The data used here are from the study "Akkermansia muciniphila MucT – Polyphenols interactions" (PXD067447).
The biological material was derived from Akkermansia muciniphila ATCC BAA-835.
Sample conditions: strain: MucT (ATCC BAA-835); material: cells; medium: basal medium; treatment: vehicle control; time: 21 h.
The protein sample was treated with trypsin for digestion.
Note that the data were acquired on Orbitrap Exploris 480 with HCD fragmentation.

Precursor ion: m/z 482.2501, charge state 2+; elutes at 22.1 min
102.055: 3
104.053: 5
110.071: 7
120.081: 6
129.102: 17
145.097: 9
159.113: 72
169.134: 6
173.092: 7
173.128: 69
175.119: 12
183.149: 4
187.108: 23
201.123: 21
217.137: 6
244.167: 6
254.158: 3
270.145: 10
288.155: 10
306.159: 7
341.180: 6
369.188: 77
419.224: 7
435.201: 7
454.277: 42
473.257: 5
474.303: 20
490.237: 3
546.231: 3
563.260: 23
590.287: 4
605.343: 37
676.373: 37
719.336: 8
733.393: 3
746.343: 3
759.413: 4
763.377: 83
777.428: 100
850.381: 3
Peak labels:
immonium E	102.055
immonium M	104.053
a2	173.128
y1	175.119
b2	201.123
b3-18	270.145
b3	288.155
y2	306.159
y3	435.201
y4-17	546.231
y4	563.260
y6-17	746.343
y6	763.377
Candidate sequences:
1. SLSLQEMR - high, 99%
PTMs: none
Formula: C39H70N12O14S
Calculated monoisotopic mass: 962.4855 Da
Mass error: +0.1 ppm
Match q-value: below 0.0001
Taxon: Akkermansia muciniphila
Precursor neutral mass: 962.486 Da